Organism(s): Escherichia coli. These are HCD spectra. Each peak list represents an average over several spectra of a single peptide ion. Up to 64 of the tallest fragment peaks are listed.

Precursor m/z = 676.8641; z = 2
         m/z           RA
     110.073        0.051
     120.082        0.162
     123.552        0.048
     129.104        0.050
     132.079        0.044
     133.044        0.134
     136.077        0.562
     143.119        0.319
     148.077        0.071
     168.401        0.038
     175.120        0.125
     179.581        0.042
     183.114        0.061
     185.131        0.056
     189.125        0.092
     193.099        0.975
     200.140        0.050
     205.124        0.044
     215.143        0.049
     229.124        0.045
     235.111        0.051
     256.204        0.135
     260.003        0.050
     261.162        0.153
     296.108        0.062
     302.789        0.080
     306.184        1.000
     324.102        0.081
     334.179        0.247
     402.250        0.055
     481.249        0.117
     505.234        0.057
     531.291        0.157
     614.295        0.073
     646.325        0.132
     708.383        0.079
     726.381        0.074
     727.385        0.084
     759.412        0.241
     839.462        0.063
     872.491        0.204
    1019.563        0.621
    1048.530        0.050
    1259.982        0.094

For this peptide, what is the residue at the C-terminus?
R = arginine.

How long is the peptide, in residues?
Length: 10 residues.

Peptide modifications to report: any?
Yes, modified as follows: propionamide on the N-terminus.

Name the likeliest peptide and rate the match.
(+71.04)-YVFIIDEINR, 0.99

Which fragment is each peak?
175.120 (y1), 402.250 (y3), 531.291 (y4), 646.325 (y5), 759.412 (y6), 872.491 (y7), 1019.563 (y8), 235.111 (b1), 334.179 (b2), 481.249 (b3), 306.184 (a2), 229.124 (ID internal), 261.162 (FI internal), 120.082 (immonium F), 136.077 (immonium Y)